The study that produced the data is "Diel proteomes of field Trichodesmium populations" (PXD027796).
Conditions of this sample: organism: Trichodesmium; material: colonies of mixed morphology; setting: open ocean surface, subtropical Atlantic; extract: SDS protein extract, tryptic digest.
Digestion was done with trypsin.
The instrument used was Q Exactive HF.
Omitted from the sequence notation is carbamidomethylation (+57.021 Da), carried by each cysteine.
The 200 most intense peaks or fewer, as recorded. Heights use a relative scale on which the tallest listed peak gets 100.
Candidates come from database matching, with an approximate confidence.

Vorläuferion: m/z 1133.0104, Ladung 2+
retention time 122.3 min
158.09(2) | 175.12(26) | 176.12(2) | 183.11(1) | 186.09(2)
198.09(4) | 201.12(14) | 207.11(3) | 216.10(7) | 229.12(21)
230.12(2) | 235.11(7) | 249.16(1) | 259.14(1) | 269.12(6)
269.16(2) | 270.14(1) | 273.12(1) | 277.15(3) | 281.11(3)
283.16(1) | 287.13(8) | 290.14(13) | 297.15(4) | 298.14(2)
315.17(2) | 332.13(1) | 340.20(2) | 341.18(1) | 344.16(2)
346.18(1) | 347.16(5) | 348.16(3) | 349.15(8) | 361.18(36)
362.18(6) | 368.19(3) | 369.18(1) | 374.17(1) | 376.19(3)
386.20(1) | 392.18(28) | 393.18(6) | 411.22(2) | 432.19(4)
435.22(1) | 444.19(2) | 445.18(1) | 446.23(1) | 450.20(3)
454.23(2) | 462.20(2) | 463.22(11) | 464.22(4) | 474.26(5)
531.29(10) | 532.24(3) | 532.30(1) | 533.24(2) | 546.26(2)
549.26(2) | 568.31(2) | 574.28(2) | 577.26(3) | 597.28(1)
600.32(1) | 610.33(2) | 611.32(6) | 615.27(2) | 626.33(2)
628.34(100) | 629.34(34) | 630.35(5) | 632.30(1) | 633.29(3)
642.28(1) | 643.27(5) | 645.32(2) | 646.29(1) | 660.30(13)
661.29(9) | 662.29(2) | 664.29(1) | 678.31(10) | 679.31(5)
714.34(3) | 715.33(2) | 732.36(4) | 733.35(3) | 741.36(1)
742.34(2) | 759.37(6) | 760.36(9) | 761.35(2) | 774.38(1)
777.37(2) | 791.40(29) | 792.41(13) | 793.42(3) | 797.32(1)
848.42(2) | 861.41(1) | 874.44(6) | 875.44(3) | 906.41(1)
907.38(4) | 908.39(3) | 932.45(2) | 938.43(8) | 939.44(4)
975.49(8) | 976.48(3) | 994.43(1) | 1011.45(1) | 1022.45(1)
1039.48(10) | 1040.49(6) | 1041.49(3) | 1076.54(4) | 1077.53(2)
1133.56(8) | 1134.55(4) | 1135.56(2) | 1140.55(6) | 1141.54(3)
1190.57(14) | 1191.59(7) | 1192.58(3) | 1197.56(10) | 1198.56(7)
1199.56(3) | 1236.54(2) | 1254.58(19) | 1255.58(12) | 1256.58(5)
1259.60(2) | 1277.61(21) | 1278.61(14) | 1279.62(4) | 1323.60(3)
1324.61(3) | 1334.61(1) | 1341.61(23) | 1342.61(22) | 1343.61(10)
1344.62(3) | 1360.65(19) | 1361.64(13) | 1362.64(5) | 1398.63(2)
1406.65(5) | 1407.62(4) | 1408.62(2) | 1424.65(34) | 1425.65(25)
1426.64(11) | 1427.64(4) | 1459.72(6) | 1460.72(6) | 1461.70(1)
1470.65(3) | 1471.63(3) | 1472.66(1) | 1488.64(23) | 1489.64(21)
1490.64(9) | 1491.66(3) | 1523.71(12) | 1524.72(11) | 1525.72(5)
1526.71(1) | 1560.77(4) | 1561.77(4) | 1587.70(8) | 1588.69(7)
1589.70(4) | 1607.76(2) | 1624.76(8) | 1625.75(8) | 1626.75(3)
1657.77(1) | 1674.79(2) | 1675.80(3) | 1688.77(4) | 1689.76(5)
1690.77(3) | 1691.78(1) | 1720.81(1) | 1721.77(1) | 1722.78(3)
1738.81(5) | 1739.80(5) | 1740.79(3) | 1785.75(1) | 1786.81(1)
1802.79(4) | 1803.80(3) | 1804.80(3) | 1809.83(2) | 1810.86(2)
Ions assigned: 175.12 = y1 +R; 290.14 = y2 +D; 361.18 = y3 +A; 474.26 = y4 +I; 531.29 = y5 +G; 628.34 = y6 +P; 791.40 = y7 +Y; 938.43 = y8 +M[Oxidation]; 1039.48 = y9 +T; 1197.56 = y11 +GT; 1254.58 = y12 +G; 1341.61 = y13 +S; 1488.64 = y14 +M[Oxidation]; 1587.70 = y15 +V; 1688.77 = y16 +T; 1802.79 = y17 +N; 229.12 = b2 +DL; 392.18 = b3 +Y; 463.22 = b4 +A; 577.26 = b5 +N; 678.31 = b6 +T; 777.37 = b7 +V; 1011.45 = b9 +M[Oxidation]S; 158.09 = y1-NH3; 273.12 = y2-NH3; 344.16 = y3-NH3; 610.33 = y6-H2O; 611.32 = y6-NH3; 774.38 = y7-NH3; 874.44 = y8-CH4SO; 975.49 = y9-CH4SO; 1022.45 = y9-NH3; 1076.54 = y10-CH4SO; 1133.56 = y11-CH4SO; 1190.57 = y12-CH4SO; 1277.61 = y13-CH4SO; 1323.60 = y13-H2O; 1424.65 = y14-CH4SO; 1523.71 = y15-CH4SO; 1624.76 = y16-CH4SO; 1738.81 = y17-CH4SO; 374.17 = b3-H2O; 660.30 = b6-H2O; 759.37 = b7-H2O; 760.36 = b7-NH3; 906.41 = b8-H2O; 907.38 = b8-NH3; 201.12 = a2; 435.22 = a4; 549.26 = a5; 186.09 = internal AN; 198.09 = internal NT-H2O; 207.11 = internal YA-CO; 216.10 = internal NT; 235.11 = internal YA; 249.16 = internal LY-CO; 269.12 = internal ANT-H2O; 277.15 = internal LY; 287.13 = internal ANT; 297.15 = internal NTV-H2O; 315.17 = internal NTV; 348.16 = internal TVM[Oxidation]; 349.15 = internal YAN; 386.20 = internal ANTV; 450.20 = internal YANT; 462.20 = internal NTVM[Oxidation]; 176.12 = y1 iso1; 230.12 = b2 iso1; 362.18 = y3 iso1; 393.18 = b3 iso1; 464.22 = b4 iso1; 532.30 = y5 iso1; 629.34 = y6 iso1; 630.35 = y6 iso2; 679.31 = b6 iso1; 792.41 = y7 iso1; 875.44 = y8-CH4SO iso1; 908.39 = b8-NH3 iso1; 939.44 = y8 iso1; 1040.49 = y9 iso1; 1041.49 = y9 iso2; 1191.59 = y12-CH4SO iso1; 1192.58 = y12-CH4SO iso2; 1198.56 = y11 iso1; 1199.56 = y11 iso2; 1255.58 = y12 iso1; 1256.58 = y12 iso2; 1278.61 = y13-CH4SO iso1; 1279.62 = y13-CH4SO iso2; 1324.61 = y13-H2O iso1; 1342.61 = y13 iso1; 1343.61 = y13 iso2; 1344.62 = y13 iso3; 1425.65 = y14-CH4SO iso1; 1426.64 = y14-CH4SO iso2; 1427.64 = y14-CH4SO iso3; 1489.64 = y14 iso1; 1490.64 = y14 iso2; 1491.66 = y14 iso3; 1524.72 = y15-CH4SO iso1; 1525.72 = y15-CH4SO iso2; 1526.71 = y15-CH4SO iso3; 1803.80 = y17 iso1; 1804.80 = y17 iso2
Proposed sequence: DLYANTVM[Oxidation]SGGTTM[Oxidation]YPGIADR
Match confidence: high, 99%
Runners-up: -
Modifications: oxidation on M8 and oxidation on M14
Mass error: -1.2 ppm
Matched intensity: 78%
Bonds covered: 18 of 20
Observed mass: 2264.006 Da
Order not shown by the fragments: D1-L2, G11-T12